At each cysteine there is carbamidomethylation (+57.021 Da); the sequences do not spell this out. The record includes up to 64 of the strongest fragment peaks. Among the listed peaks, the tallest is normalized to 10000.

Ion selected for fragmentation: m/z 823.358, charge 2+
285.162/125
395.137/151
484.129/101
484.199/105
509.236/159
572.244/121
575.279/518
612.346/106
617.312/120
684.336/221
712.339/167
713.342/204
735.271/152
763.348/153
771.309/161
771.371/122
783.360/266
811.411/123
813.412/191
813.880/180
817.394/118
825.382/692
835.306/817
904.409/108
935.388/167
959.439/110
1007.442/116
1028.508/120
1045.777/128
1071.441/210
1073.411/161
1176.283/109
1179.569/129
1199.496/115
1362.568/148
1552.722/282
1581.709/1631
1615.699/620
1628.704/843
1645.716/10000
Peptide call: ESTLDECLSYLCR (60%)
Fragment annotation: y6+ at 811.411; b7+ at 835.306; prec+ at 1645.716

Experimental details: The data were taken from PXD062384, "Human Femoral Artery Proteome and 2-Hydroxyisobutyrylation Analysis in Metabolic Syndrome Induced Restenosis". Sample from Homo sapiens. Proteins were digested with trypsin. What were the spectra measured on? timsTOF Pro. These are deconvoluted peaks, so an ion of higher charge, the precursor included, can appear at its 1+ m/z.